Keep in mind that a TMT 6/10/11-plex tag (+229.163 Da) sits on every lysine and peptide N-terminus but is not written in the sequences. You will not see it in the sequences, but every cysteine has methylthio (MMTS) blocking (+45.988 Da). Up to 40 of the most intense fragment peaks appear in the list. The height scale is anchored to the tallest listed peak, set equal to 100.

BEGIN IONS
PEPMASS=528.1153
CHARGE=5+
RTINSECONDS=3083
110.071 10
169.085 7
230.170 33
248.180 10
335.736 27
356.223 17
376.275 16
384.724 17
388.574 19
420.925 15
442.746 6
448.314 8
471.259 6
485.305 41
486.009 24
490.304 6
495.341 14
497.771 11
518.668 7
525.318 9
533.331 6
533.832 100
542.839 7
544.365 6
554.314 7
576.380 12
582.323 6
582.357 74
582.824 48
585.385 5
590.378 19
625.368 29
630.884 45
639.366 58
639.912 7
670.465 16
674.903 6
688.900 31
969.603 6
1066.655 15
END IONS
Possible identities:
1. KT[+79.9663]PELGIVPPPPTARPAK (confidence 0.99)
Molecular formula: C110[13C]12H206N26[15N]3O32P; Theoretical neutral mass: 2635.5435 Da; Intensity explained: 79%; Cleavages seen: 11 of 17; Precursor neutral mass: 2635.540 Da; Order not fixed by the main ion series: K1-T2, P3-E4, P12-R15, P16-A17
Peaks accounted for: whole tag 230.17; b2-98^2 335.74; y8^3 356.22; y1 376.28; b2^2 384.72; y9^3 388.57; y10^3 420.93; y7^2 485.31; b4^2 497.77; y8-17^2 525.32; y8^2 533.83; y3 544.37; b5^2 554.31; y9^2 582.36; b6^2 582.82; b7-98^2 590.38; y10^2 630.88; b7^2 639.37; b8-98^2 639.91; b2-98 670.47; b8^2 688.90; y7 969.60; y8 1066.66

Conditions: The biological material was derived from Mus musculus. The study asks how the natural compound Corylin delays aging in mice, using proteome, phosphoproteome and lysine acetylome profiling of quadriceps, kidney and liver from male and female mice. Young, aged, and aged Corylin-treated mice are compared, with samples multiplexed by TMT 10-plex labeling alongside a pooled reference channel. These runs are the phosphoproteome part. Experimental condition: strain: C57BL/6J; material: quadriceps muscle; extract: TiO2 phosphopeptide enrichment (acetyl-lysine flow-through); sex: female; mixed groups: young, aged, aged + Corylin, pooled reference. Protein cleavage by trypsin. Acquisition was done on Orbitrap Fusion Lumos.